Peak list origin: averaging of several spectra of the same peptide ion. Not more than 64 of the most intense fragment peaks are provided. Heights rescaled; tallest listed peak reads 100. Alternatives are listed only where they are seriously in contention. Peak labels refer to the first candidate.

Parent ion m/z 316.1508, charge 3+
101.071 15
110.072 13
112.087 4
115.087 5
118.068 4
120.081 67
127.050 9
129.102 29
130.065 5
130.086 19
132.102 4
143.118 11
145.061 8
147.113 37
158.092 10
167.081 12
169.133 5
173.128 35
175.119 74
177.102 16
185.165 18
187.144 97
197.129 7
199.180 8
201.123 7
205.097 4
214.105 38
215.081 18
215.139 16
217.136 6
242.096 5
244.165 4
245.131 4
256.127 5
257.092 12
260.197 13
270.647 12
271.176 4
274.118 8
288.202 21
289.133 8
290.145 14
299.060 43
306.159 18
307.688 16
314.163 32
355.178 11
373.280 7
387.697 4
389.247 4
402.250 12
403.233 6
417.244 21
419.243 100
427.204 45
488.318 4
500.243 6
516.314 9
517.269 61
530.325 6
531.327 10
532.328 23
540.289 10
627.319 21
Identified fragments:
y1: 175.119
y2: 290.145
y3: 427.204
y3++: 214.105
y4: 540.289
y4++: 270.647
y5: 627.319
y5++: 314.163
y6++: 387.697
y1-NH3: 158.092
a2: 145.061
H immonium: 110.072
R-NH3 immonium: 112.087
F immonium: 120.081
Candidates, best first:
1. DGFSLHDR (confidence 99%)
Modifications: none
Chemical formula: C40H59N13O14
Calculated mass: 945.4304 Da
Explained intensity: 30%
Cleavages seen: 6 of 7
Stretches of unproven order: D1-G2

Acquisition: The sample comes from Escherichia coli. Tandem mass spectra were obtained by HCD.